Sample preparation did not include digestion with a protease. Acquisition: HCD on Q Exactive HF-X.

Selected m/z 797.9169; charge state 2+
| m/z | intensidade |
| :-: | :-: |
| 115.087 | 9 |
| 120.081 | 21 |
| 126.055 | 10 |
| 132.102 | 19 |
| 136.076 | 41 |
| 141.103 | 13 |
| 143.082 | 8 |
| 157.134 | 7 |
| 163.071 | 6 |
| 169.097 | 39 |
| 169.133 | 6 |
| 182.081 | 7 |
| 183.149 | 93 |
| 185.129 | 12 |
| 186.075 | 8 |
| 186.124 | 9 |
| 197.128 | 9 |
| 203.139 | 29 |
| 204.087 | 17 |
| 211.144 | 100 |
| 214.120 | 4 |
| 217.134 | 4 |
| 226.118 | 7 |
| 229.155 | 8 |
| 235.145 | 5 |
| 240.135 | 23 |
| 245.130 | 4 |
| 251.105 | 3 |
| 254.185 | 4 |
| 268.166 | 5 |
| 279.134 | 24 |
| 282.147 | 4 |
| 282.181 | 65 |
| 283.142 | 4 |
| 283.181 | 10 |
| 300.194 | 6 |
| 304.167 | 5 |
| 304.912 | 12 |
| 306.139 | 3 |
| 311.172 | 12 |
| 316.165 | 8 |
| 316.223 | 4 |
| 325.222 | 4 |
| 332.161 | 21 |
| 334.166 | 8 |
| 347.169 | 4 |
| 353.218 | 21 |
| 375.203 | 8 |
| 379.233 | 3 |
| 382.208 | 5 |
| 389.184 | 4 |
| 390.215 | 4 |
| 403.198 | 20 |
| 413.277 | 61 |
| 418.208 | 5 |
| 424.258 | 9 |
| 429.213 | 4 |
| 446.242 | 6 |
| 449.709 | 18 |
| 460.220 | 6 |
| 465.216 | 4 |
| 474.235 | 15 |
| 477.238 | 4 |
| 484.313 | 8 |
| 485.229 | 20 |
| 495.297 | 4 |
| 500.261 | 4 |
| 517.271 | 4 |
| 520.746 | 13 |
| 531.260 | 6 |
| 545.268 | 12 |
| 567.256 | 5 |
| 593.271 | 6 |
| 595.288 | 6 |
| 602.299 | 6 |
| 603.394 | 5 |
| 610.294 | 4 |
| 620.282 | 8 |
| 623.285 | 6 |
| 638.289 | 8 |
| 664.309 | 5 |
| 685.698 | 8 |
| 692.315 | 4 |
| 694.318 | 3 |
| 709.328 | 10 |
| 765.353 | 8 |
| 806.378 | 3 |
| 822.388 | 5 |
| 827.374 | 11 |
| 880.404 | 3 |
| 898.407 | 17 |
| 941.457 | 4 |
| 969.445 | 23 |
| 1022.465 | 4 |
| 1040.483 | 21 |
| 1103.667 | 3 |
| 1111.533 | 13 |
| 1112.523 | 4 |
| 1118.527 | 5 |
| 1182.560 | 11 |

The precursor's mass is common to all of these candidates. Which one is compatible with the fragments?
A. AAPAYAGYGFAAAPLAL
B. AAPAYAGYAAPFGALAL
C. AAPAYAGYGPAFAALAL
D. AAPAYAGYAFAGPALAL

AAPAYAGYGFAAAPLAL, option A. The matched b and y ions number 15 for A, 10 for B, 11 for C and 12 for D.

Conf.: 0.99
Assigned peaks: 115.087 a(2), 120.081 F immonium, 132.102 y(1), 136.076 Y immonium, 143.082 b(2), 185.129 y(2)-H2O, 203.139 y(2), 214.120 internal-AAA, 240.135 b(3), 282.181 internal-APL, 311.172 b(4), 316.223 y(3), 332.161 internal-PAY, 347.169 internal-GFAA, 353.218 internal-AAPL, 403.198 internal-APAY, 413.277 y(4), 446.242 a(5), 460.220 internal-PAYAG, 474.235 b(5), 484.313 y(5), 545.268 b(6), 602.299 b(7), 623.285 internal-PAYAGY, 765.353 b(8), 941.457 a(10), 969.445 b(10), 1022.465 b(11)-H2O, 1040.483 b(11), 1182.560 b(13)